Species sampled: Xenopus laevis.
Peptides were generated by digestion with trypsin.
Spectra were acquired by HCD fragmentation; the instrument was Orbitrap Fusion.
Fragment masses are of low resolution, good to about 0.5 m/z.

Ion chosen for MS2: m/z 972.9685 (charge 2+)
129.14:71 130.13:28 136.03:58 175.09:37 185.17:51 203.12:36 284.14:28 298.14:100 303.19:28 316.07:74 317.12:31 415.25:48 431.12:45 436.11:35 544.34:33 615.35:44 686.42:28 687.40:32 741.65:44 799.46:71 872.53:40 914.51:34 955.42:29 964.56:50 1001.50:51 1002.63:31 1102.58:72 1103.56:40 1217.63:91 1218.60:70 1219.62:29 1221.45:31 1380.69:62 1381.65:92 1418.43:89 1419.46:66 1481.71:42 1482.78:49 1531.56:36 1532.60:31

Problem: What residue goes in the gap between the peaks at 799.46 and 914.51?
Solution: The observed gap, 115.05, agrees with the residue mass of aspartate (D), 115.03.

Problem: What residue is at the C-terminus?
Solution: Residue: arginine (R).

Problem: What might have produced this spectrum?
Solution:
1. SDGGFTYDTSDLAALKQR | 99%

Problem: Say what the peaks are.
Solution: y11 = 1217.63; y10 = 1102.58; y7 = 799.46; y11 iso1 = 1218.60; y12 = 1380.69; imm Y = 136.03; y9 = 1001.50; y3 = 431.12; y13++ = 741.65; y5 = 615.35; y13 = 1481.71; y10 iso1 = 1103.56; y1 = 175.09; b2 = 203.12; a5 = 436.11; y8 = 914.51; y4 = 544.34; y9 iso1 = 1002.63; y6 = 686.42; y2 = 303.19

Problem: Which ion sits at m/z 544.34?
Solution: Ion y4 is the peak at m/z 544.34: the last 4 residues (LKQR), charge 1+.

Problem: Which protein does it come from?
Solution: Arginine--tRNA ligase, cytoplasmic (rars1.S, A0A1L8GVE9), residues 378 to 395 (shared; other genes: 1).

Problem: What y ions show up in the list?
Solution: y1, y2, y3, y4, y5, y6, y7, y8, y9, y10, y11, y12 and y13.